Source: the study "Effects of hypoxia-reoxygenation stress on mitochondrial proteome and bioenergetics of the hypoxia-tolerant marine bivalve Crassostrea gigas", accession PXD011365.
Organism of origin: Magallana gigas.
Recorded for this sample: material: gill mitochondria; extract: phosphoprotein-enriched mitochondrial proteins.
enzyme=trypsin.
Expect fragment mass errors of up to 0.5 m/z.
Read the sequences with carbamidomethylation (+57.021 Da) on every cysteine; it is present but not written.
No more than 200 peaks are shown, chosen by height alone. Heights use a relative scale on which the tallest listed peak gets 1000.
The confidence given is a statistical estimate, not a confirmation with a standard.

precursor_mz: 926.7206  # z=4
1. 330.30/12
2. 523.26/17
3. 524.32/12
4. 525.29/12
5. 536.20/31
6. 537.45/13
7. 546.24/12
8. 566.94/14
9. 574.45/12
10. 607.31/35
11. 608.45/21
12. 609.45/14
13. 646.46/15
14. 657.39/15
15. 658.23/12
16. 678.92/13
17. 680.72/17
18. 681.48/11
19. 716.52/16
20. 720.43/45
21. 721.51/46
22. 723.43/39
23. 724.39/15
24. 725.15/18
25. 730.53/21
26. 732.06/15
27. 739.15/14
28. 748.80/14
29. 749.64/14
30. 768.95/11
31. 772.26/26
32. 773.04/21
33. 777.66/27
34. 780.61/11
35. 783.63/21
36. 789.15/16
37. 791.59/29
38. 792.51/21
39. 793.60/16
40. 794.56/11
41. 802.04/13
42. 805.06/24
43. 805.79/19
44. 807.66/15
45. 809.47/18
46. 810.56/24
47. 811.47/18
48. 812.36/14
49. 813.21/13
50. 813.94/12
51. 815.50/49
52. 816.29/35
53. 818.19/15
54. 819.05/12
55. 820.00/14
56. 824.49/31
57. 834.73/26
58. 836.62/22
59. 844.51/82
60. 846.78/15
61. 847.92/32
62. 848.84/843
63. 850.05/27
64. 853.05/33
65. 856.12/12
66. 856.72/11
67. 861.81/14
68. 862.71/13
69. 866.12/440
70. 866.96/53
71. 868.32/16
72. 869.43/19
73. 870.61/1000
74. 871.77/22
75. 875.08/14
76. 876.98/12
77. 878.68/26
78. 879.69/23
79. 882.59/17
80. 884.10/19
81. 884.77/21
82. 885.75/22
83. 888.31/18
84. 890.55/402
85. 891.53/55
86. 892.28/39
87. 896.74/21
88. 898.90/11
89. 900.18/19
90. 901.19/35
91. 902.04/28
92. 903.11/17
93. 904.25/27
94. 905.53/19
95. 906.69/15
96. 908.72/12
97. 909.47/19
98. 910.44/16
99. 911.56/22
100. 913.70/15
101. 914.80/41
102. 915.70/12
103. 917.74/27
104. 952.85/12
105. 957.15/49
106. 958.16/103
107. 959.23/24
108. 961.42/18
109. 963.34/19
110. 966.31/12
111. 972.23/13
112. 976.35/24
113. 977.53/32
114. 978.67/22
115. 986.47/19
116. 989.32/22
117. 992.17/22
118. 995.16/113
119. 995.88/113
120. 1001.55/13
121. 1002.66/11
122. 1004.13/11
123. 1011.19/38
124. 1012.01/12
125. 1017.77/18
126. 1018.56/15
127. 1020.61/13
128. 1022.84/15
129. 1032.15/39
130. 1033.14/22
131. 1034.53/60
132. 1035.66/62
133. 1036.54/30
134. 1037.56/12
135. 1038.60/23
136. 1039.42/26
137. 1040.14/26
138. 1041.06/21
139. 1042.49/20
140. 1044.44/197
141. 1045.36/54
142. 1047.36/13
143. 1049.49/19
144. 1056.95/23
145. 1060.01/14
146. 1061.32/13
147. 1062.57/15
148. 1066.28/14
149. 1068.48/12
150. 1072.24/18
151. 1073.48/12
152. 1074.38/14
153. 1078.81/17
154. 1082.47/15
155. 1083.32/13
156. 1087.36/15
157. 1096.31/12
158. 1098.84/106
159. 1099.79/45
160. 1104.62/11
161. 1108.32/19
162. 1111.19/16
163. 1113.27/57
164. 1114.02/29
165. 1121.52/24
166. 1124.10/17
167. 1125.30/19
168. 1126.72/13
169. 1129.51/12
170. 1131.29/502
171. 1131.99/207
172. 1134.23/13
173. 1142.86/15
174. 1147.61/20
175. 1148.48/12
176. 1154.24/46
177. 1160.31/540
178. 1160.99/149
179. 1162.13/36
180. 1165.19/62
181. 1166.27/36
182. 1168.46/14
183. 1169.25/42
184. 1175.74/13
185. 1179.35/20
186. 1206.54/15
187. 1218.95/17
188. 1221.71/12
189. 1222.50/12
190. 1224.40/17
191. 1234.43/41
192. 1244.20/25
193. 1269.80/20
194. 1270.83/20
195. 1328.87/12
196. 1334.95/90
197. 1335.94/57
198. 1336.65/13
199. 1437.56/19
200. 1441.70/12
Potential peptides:
- LLSPYFDTVPQLDEDSKPDTSHAIGWALATFLR | 0.99
Mods: none; Theoretical neutral mass: 3702.8570 Da; Backbone bonds with an ion: 12 of 32; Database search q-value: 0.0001
Peak identities: 536.20 -> y4; 607.31 -> y5; 720.43 -> y6; 791.59 -> y7; 977.53 -> y8; 878.68 -> y16 2+; 1334.95 -> y24 2+; 890.55 -> y24 3+; 995.16 -> y27 3+; 1044.44 -> y28 3+; 1098.84 -> y29 3+; 1160.31 -> y31 3+; 721.51 -> b6; 1131.99 -> b20 2+; 995.88 -> b27 3+; 978.67 -> y8 iso1